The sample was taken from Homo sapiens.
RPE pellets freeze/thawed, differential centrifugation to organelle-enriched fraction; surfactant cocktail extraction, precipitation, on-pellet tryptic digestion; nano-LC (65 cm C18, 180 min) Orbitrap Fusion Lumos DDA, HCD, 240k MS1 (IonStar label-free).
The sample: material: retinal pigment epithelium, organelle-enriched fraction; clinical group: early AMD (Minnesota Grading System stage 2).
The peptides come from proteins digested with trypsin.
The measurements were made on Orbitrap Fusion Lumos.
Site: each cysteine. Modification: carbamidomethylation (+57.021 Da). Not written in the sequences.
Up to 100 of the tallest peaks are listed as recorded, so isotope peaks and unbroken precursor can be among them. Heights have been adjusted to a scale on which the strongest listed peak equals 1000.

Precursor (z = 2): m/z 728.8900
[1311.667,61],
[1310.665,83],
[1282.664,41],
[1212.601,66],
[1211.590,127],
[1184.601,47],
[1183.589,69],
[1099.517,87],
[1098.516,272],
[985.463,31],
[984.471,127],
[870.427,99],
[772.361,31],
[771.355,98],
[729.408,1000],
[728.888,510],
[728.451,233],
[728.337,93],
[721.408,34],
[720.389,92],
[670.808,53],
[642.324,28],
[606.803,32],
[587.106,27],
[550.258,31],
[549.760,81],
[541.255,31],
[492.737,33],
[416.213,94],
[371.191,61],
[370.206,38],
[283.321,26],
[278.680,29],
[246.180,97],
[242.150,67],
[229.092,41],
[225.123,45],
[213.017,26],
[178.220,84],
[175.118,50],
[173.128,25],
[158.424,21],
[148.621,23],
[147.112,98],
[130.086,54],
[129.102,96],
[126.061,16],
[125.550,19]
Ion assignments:
* 129.102 = y1-H2O
* 130.086 = y1-NH3
* 147.112 = y1
* 229.092 = int. NN
* 246.180 = y2
* 492.737 = b8++
* 549.760 = b9++
* 550.258 = b9++ isotope
* 642.324 = b5
* 728.888 = precursor++
* 771.355 = b6
* 772.361 = b6 isotope
* 870.427 = b7
* 984.471 = b8
* 1098.516 = b9
* 1099.517 = b9 isotope
* 1211.590 = b10
* 1212.601 = b10 isotope
* 1282.664 = a11
* 1310.665 = b11
* 1311.667 = b11 isotope
Candidates, best first:
* IRNEEEVNNLVK: 99%
Molecular formula: C61H105N19O22
Theoretical neutral mass: 1455.7682 Da
Precursor mass error: -1.9 ppm
Share of listed intensity explained: 48%
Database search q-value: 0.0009
Protein: Peroxisomal trans-2-enoyl-CoA reductase (PECR, Q9BY49)
Location: 81-92
Taxon: Homo sapiens
Measured neutral mass: 1455.765 Da
Termini: one end was not made by the enzyme
Order taken from the database: I1-E5